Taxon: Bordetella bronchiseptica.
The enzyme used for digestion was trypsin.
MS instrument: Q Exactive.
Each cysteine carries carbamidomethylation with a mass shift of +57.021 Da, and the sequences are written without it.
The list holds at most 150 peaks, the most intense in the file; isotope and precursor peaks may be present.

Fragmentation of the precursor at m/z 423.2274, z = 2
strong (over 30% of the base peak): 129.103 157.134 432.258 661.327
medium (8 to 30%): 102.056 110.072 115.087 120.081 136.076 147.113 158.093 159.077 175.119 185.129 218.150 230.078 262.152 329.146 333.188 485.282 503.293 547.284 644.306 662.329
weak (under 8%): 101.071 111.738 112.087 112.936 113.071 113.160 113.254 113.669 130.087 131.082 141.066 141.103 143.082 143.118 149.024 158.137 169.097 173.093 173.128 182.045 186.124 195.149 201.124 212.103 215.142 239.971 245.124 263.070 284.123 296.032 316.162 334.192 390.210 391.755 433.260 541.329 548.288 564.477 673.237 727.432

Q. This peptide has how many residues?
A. Residues: 8.

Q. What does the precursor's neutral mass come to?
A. It comes to 844.440 Da, via (m/z − 1.00728) × 2.

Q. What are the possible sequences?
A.
* ALNDVASR	secure

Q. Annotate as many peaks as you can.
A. 157.134 (a(2)); 661.327 (y(6)); 432.258 (y(4)); 175.119 (y(1)); 333.188 (y(3)); 662.329 (y(6) iso1); 547.284 (y(5)); 185.129 (b(2)); 329.146 (NDV internal); 230.078 (ND internal); 644.306 (y(6)-NH3); 262.152 (y(2)); 158.093 (y(1)-NH3); 159.077 (AS internal); 112.087 (imm(R-NH3)); 158.137 (a(2) iso1); 548.288 (y(5) iso1); 245.124 (y(2)-NH3); 131.082 (AS-CO internal); 316.162 (y(3)-NH3); 433.260 (y(4) iso1); 334.192 (y(3) iso1); 141.066 (AS-H2O internal)

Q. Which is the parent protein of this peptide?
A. Malate dehydrogenase (mdh, Q7WD94), residues 118 to 125.

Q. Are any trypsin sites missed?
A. No, none.

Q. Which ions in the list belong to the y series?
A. y1, y2, y3, y4, y5 and y6.

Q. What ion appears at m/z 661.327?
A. The ion y(6) accounts for m/z 661.327: the last 6 residues (NDVASR), charge 1+.